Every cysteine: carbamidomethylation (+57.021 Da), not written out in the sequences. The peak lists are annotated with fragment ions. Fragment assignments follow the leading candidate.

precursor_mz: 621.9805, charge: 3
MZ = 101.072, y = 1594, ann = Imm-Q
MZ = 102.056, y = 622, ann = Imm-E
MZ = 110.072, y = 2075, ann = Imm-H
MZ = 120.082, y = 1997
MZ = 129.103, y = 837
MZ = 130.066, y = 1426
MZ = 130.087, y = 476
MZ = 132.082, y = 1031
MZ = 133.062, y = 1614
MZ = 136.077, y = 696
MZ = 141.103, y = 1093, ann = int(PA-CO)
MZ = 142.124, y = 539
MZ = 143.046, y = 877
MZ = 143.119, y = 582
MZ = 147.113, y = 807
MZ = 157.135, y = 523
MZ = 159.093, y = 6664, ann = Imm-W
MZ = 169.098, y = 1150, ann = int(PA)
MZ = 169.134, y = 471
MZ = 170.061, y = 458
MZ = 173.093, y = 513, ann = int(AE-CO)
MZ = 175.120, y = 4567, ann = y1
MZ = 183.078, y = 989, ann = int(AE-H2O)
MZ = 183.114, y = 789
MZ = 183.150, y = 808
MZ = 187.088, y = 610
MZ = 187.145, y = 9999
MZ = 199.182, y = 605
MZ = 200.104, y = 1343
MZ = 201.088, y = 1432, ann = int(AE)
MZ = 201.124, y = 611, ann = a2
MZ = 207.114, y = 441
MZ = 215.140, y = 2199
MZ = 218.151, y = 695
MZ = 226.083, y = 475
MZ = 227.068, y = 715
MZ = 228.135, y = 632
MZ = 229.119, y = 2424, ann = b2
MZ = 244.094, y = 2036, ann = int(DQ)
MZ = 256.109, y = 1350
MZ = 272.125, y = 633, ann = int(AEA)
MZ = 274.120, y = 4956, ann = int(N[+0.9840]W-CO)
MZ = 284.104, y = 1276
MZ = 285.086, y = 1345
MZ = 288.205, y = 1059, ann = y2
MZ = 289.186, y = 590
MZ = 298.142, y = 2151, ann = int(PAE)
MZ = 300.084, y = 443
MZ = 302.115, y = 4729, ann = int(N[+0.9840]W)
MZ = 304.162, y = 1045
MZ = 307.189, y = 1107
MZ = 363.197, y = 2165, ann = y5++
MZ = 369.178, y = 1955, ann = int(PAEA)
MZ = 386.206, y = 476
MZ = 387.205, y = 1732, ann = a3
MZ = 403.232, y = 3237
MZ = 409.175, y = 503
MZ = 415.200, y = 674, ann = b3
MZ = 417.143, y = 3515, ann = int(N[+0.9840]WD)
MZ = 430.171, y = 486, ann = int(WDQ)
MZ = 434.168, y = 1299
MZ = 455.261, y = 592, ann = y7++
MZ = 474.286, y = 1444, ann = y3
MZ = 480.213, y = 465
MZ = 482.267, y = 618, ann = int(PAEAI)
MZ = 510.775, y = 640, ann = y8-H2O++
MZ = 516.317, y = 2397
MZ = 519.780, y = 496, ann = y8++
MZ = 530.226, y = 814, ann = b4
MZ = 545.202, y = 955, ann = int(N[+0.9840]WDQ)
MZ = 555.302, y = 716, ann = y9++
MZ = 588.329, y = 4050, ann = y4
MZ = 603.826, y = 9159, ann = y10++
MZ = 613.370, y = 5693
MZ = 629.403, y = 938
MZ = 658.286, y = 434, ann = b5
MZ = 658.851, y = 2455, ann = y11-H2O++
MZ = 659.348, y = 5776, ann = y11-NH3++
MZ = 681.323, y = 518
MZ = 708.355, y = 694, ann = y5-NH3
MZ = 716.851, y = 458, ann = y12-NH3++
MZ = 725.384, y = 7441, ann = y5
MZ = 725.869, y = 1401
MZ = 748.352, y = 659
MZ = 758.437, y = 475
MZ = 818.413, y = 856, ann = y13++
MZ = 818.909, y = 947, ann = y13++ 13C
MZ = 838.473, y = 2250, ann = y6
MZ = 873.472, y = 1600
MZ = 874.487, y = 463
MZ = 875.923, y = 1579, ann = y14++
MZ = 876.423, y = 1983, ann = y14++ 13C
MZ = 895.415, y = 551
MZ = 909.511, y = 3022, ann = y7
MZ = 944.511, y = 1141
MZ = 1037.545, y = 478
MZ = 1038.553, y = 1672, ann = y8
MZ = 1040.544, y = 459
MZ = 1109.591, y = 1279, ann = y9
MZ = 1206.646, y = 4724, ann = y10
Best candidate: IN[+0.9840]WDQPAEAIHNWIR, 0.98
Modifications: deamidation on N2
Molecular formula: C85H122N24O24
Intensity explained: 63%
Bond coverage: 14 of 14
Protein: Cytosolic 10-formyltetrahydrofolate dehydrogenase (ALDH1L1, O75891)
Taxon: Homo sapiens
Residues whose order the peaks leave open: none

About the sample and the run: Species sampled: Homo sapiens. Cleavage enzyme: trypsin. Fragmentation was carried out by HCD.